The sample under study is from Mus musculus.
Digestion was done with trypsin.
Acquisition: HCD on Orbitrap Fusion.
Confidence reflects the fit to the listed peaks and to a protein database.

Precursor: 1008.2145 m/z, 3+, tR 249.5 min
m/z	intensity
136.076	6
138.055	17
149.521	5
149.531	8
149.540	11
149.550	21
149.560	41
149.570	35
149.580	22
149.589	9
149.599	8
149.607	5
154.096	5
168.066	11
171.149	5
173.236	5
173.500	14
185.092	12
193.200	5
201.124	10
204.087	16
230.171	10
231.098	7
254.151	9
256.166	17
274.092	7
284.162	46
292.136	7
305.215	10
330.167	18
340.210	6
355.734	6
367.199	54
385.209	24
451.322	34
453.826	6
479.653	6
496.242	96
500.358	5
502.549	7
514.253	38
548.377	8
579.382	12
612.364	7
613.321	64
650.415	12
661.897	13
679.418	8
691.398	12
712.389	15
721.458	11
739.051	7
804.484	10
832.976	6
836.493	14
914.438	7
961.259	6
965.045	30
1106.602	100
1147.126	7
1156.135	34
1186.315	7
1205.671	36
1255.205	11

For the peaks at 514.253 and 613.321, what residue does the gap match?
That is a gap of 99.068, so it matches valine (V) (residue mass 99.068).

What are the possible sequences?
  [+42.0106]-AAVTEVVVPADGAEARPLAAEELAAQK[+304.2071] (99%)

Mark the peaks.
b2 185.09; int(VT) 201.12; int(TE) 231.10; a3 256.17; b3 284.16; intact tag 305.22; int(VTE) 330.17; b4-H2O 367.20; b4 385.21; y1 451.32; b5-H2O 496.24; b5 514.25; y2 579.38; b6 613.32; y3 650.42; b7 712.39; y4 721.46; y13^2 836.49; y16^2 965.05; y19^2 1106.60; y20-H2O^2 1147.13; y20^2 1156.14; y21^2 1205.67; y22^2 1255.21

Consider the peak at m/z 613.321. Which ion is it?
The peak at m/z 613.321 belongs to b6, i.e. the first 6 residues (AAVTEV), charge 1+.

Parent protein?
Pre-mRNA-splicing factor SYF2 (Syf2, Q9D198), residues 2 to 28.

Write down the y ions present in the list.
y1, y2, y3, y4, y13, y16, y19, y20, y21 and y22.

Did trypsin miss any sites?
No missed sites.